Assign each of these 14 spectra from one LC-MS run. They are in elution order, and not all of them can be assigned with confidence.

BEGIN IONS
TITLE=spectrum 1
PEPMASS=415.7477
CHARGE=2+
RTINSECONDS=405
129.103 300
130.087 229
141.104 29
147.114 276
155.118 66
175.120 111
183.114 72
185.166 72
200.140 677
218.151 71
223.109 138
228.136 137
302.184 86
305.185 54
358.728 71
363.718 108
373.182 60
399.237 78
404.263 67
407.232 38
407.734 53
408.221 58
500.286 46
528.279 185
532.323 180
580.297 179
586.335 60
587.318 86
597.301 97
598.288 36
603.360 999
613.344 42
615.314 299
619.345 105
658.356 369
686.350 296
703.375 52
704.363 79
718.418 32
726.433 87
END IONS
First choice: QVAQRTK [40%] or NIAQTKR [30%] or another sequence or form [30%]
Peak annotations (best match): 129.103 [y1-H2O]; 130.087 [y1-NH3]; 147.114 [y1]; 200.140 [a2]; 228.136 [b2]; 302.184 [y5²⁺]; 404.263 [y3]; 407.232 [p-NH3²⁺]; 532.323 [y4]; 586.335 [y5-NH3]; 603.360 [y5]

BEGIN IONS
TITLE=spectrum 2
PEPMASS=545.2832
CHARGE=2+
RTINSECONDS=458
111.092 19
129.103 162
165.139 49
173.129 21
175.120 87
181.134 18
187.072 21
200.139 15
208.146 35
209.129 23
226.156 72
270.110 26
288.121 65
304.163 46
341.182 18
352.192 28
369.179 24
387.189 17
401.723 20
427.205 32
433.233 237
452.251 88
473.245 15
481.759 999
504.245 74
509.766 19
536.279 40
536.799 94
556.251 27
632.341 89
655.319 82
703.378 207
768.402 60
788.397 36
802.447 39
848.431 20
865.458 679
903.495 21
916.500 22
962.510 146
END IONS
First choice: ADTVAKAEER [99%]
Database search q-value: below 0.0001
From protein: Molecular chaperone Hsp20 (C3Y92_04350, A0A4P6HHB9)
Peak annotations: 175.120 [y1]; 187.072 [b2]; 270.110 [b3-H2O]; 288.121 [b3]; 304.163 [y2]; 352.192 [y6²⁺]; 369.179 [b4-H2O]; 387.189 [b4]; 401.723 [y7²⁺]; 452.251 [y8²⁺]; 504.245 [y4]; 509.766 [y9²⁺]; 536.279 [p-H2O²⁺]; 632.341 [y5]; 703.378 [y6]; 802.447 [y7]; 903.495 [y8]
Likely interfering peptide: KPPIVEHDR (2+, m/z 545.81): 226.156 [b2]; 427.205 [y3]; 556.251 [y4]; 655.319 [y5]; 768.402 [y6]; 865.458 [y7]; 916.500 [b8]; 962.510 [y8]

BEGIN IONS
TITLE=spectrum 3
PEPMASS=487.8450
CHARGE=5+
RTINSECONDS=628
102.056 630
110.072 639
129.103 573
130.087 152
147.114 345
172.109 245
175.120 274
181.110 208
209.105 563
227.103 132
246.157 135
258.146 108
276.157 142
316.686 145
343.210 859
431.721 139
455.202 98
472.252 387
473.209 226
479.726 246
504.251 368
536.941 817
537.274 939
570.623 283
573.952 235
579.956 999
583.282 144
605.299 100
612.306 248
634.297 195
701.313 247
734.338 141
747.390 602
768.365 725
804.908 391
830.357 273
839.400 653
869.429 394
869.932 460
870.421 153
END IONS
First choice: AARPHLEHQRPAEDEPEEPAR [90%]
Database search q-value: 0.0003
From protein: Yip1 domain-containing protein (C3Y92_18430, A0A4P6HQN7)
Peak annotations: 102.056 [immonium E]; 110.072 [immonium H]; 172.109 [y3²⁺]; 175.120 [y1]; 227.103 [int EP]; 246.157 [y2]; 258.146 [b5-H2O²⁺]; 343.210 [y3]; 472.252 [y4]; 536.941 [b14³⁺]; 537.274 [b14³⁺ 13C]; 579.956 [b15³⁺]; 583.282 [y5-H2O]; 612.306 [b16³⁺]; 747.390 [b13²⁺]; 804.908 [b14²⁺]; 869.429 [b15²⁺]; 869.932 [b15²⁺ 13C]
Likely interfering peptide: HAYTPMEK (2+, m/z 488.74): 147.114 [y1]; 209.105 [b2]; 276.157 [y2]; 504.251 [y4]; 605.299 [y5]; 701.313 [b6]; 768.365 [y6]; 830.357 [b7]; 839.400 [y7]

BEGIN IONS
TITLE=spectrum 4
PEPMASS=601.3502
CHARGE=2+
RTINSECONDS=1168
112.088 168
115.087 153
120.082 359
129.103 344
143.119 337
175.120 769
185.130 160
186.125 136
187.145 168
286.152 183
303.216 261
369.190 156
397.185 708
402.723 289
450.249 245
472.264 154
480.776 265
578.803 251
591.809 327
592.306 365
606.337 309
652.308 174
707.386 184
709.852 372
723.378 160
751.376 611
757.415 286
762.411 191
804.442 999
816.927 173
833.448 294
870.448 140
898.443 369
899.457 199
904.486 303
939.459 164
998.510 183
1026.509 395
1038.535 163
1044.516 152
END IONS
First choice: LAIAATQGVTTR [90%]
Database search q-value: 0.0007
From protein: Dehydrogenase (C3Y92_11375, A0A4P6HR96)
Peak annotations: 112.088 [immonium R-NH3]; 175.120 [y1]; 185.130 [b2]; 762.411 [y7]; 833.448 [y8]; 904.486 [y9]

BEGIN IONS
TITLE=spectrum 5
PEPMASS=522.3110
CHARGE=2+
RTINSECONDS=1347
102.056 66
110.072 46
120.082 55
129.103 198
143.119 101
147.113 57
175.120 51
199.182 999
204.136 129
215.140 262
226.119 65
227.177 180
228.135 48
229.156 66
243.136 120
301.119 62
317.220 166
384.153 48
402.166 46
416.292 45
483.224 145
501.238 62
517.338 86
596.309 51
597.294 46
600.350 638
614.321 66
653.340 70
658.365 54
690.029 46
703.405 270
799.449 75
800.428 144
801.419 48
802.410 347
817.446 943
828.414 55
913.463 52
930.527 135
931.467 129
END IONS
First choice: LINGETVLGK [99%]
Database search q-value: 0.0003
From protein: Uncharacterized protein (C3Y92_12400, A0A4P6HPG7)
Peak annotations: 102.056 [immonium E]; 129.103 [y1-H2O]; 147.113 [y1]; 199.182 [a2]; 204.136 [y2]; 227.177 [b2]; 228.135 [int IN]; 317.220 [y3]; 402.166 [int NGET]; 416.292 [y4]; 517.338 [y5]; 703.405 [y7]; 800.428 [y8-NH3]; 817.446 [y8]; 930.527 [y9]

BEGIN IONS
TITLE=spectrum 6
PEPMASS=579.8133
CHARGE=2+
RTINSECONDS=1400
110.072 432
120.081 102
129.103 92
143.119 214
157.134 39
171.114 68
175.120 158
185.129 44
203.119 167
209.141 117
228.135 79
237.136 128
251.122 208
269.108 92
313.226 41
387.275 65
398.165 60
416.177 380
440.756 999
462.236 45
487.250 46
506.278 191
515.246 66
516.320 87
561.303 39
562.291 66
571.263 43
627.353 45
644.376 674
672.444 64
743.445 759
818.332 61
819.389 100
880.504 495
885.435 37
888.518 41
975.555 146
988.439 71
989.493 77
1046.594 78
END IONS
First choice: FMHVQELVR [99%]
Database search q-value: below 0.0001
From protein: UDP-N-acetylglucosamine 1-carboxyvinyltransferase (murA, A0A4P6HJN1)
Peak annotations: 110.072 [immonium H]; 120.081 [immonium F]; 175.120 [y1]; 209.141 [int HV-CO]; 228.135 [int VQ]; 237.136 [int HV]; 251.122 [a2]; 269.108 [int MH]; 387.275 [y3]; 398.165 [b3-H2O]; 416.177 [b3]; 440.756 [y7²⁺]; 487.250 [a4]; 506.278 [y8²⁺]; 515.246 [b4]; 516.320 [y4]; 627.353 [y5-NH3]; 644.376 [y5]; 743.445 [y6]; 880.504 [y7]; 885.435 [b7]

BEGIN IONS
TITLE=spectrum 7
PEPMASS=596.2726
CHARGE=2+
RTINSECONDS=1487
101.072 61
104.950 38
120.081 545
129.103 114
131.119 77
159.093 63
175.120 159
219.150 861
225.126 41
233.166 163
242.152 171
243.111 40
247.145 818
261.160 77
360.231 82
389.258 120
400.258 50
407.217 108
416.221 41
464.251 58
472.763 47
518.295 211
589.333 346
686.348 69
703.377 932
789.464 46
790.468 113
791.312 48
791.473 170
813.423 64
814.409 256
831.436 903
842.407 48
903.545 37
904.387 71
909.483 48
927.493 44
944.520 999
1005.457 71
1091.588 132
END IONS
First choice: WTLDEDAADR [90%]
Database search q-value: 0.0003
From protein: Acetyl-coenzyme A carboxylase carboxyl transferase subunits beta/alpha (C3Y92_14705, A0A4P6HMF1)
Peak annotations: 159.093 [immonium W]; 175.120 [y1]; 791.312 [y7]; 904.387 [y8]; 1005.457 [y9]
Likely interfering peptide: VFLQNAETIR (2+, m/z 595.84): 247.145 [b2]; 360.231 [b3]; 518.295 [y4]; 589.333 [y5]; 703.377 [y6]; 831.436 [y7]; 944.520 [y8]; 1091.588 [y9]

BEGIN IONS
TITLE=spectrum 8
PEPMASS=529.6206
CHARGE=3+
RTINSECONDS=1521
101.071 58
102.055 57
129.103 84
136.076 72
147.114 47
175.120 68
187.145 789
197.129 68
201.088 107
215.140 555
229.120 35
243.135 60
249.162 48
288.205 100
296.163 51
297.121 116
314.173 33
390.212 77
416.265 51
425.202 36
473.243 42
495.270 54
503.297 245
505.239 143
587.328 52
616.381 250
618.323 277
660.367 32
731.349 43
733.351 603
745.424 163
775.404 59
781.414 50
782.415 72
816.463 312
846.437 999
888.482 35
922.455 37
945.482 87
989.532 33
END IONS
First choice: EGQVLATLDEKDLR [90%]
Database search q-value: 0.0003
From protein: Efflux RND transporter periplasmic adaptor subunit (C3Y92_16865, A0A4P6HQ36)
Peak annotations: 101.071 [immonium Q]; 102.055 [a1]; 175.120 [y1]; 288.205 [y2]; 297.121 [b3-H2O]; 495.270 [y8²⁺]; 587.328 [y10²⁺]; 660.367 [y5]; 775.404 [y6]; 888.482 [y7]; 989.532 [y8]

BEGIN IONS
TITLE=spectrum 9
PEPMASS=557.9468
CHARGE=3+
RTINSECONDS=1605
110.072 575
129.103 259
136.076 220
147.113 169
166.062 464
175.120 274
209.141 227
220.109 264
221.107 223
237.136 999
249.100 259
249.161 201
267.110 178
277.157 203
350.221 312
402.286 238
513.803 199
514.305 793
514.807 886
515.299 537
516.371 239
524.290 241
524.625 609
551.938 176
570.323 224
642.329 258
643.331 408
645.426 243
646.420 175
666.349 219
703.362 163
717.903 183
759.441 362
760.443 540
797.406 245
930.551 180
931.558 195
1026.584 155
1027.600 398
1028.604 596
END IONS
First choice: EHFDLNLHYVDAAK [60%] or another sequence or form [40%]
Peak annotations: 110.072 [immonium H]; 129.103 [y1-H2O]; 136.076 [immonium Y]; 147.113 [y1]; 249.100 [b2-H2O]; 267.110 [b2]; 551.938 [p-H2O³⁺]; 666.349 [y6]; 703.362 [y12²⁺]
Likely interfering peptide: VHIYEPGLDELVKR (3+, m/z 556.65): 175.120 [y1]; 237.136 [b2]; 350.221 [b3]; 402.286 [y3]; 642.329 [b5]; 759.441 [y6]

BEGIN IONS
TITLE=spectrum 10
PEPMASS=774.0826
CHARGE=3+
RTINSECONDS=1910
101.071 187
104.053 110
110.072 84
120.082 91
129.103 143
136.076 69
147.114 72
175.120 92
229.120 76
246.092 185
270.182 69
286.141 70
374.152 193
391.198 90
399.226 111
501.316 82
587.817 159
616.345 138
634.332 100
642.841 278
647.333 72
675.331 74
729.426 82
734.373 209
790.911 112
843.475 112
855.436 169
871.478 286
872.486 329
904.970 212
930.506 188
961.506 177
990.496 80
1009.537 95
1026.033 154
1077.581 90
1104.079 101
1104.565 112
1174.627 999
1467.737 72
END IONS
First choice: LGVELVELPKHDGVLDMDAAAK [90%]
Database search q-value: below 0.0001
From protein: Cysteine desulfurase (C3Y92_16795, A0A4P6HNI3)
Peak annotations: 104.053 [immonium M]; 110.072 [immonium H]; 129.103 [y1-H2O]; 147.114 [y1]; 270.182 [b3]; 286.141 [int GVE]; 399.226 [b4]; 634.332 [int PKHDGV]; 734.373 [y14²⁺]; 790.911 [y15²⁺]; 855.436 [y16²⁺]; 904.970 [y17²⁺]; 961.506 [y18²⁺]; 990.496 [y10]; 1026.033 [y19²⁺]; 1104.079 [y21²⁺]; 1467.737 [y14]
Likely interfering peptide: MNQPFSNIDAAIAR (2+, m/z 774.38): 175.120 [y1]; 246.092 [b2]; 374.152 [b3]; 501.316 [y5]; 616.345 [y6]; 729.426 [y7]; 843.475 [y8]; 930.506 [y9]; 1077.581 [y10]; 1174.627 [y11]

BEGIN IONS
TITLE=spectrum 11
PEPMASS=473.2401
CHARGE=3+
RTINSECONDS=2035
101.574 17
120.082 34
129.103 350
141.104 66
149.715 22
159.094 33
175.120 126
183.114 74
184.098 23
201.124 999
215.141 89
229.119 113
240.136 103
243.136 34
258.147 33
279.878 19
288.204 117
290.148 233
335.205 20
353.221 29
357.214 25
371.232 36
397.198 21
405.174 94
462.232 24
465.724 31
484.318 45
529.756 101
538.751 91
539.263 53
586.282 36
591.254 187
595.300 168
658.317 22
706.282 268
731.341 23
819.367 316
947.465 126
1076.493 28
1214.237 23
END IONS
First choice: DLLEKLDWDDR [99%]
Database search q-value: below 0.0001
From protein: Phage portal protein (C3Y92_18270, A0A4P6HQL3)
Peak annotations: 159.094 [immonium W]; 175.120 [y1]; 201.124 [a2]; 215.141 [int LE-CO]; 229.119 [b2]; 240.136 [int EK-H2O]; 243.136 [int LE]; 258.147 [int EK]; 290.148 [y2]; 353.221 [int LEK-H2O]; 357.214 [int KLD]; 371.232 [int LEK]; 397.198 [y9³⁺]; 405.174 [y3]; 465.724 [y7-NH3²⁺]; 484.318 [int LLEK]; 529.756 [y8-H2O²⁺]; 538.751 [y8²⁺]; 591.254 [y4]; 595.300 [y9²⁺]; 706.282 [y5]; 819.367 [y6]; 947.465 [y7]

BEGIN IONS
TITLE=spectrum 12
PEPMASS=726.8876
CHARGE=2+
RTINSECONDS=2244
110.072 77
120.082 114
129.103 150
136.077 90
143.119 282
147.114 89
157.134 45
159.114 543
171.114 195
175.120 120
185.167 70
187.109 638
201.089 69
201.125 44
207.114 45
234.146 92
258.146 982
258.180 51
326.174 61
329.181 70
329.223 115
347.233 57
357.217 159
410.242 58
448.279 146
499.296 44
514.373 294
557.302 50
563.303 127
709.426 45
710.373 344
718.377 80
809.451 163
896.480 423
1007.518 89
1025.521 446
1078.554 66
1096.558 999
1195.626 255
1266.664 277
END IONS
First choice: SVAVAESVFDTLSK [99%]
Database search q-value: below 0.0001
From protein: RNase adapter RapZ (C3Y92_11935, A0A4V0YQY2)
Peak annotations: 120.082 [immonium F]; 129.103 [y1-H2O]; 143.119 [int VA-CO]; 147.114 [y1]; 159.114 [a2]; 171.114 [int VA]; 187.109 [b2]; 201.089 [int AE]; 201.125 [int LS]; 234.146 [y2]; 258.146 [b3]; 329.223 [y3-H2O]; 347.233 [y3]; 357.217 [b4]; 410.242 [b5-H2O]; 448.279 [y4]; 557.302 [b6]; 563.303 [y5]; 710.373 [y6]; 718.377 [p-NH3²⁺]; 809.451 [y7]; 896.480 [y8]; 1007.518 [y9-H2O]; 1025.521 [y9]; 1078.554 [y10-H2O]; 1096.558 [y10]; 1195.626 [y11]; 1266.664 [y12]

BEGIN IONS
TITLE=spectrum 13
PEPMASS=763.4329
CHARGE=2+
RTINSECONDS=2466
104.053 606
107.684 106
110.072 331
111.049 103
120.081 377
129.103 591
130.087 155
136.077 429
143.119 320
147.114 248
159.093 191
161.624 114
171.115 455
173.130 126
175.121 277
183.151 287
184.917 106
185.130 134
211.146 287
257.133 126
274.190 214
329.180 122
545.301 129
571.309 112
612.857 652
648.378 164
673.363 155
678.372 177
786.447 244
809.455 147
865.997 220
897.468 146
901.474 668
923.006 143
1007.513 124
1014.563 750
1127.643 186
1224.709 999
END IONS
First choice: AVMPLLDLQEQLR [99%]
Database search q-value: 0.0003
From protein: Polyribonucleotide nucleotidyltransferase (pnp, A0A4V0YQN0)
Peak annotations: 104.053 [immonium M]; 143.119 [a2]; 171.115 [b2]; 175.121 [y1]; 183.151 [int PL-CO]; 211.146 [int PL]; 545.301 [y4]; 612.857 [y10²⁺]; 673.363 [y5]; 678.372 [y11²⁺]; 786.447 [y6]; 901.474 [y7]; 1014.563 [y8]; 1127.643 [y9]; 1224.709 [y10]

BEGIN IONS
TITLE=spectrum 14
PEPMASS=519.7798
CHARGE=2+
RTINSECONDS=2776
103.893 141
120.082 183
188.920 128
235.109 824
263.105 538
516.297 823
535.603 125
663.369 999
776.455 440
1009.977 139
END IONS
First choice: DFIFPMLR [90%]
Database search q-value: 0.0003
From protein: Argininosuccinate synthase (argG, A0A4P6HL81)
Peak annotations: 120.082 [immonium F]; 235.109 [a2]; 263.105 [b2]; 516.297 [y4]; 663.369 [y5]; 776.455 [y6]

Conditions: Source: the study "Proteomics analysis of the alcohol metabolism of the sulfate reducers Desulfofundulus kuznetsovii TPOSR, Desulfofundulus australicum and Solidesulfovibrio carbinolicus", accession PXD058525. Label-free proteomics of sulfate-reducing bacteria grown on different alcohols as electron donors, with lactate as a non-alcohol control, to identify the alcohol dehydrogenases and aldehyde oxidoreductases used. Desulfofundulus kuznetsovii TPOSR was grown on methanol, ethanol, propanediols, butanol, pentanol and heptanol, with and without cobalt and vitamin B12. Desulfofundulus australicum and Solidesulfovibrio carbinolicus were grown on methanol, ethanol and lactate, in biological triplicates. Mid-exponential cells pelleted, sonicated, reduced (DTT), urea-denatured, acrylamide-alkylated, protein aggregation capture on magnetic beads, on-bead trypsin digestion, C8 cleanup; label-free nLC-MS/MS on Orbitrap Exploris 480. Recorded for this sample: material: cells; genotype: wild type; treatment: electron donor: methanol; dose: 20 mM; medium: sulfate basal medium with cobalt and vitamin B12; time: mid-exponential phase. Proteolysis: trypsin. Instrument: Orbitrap Exploris 480, HCD.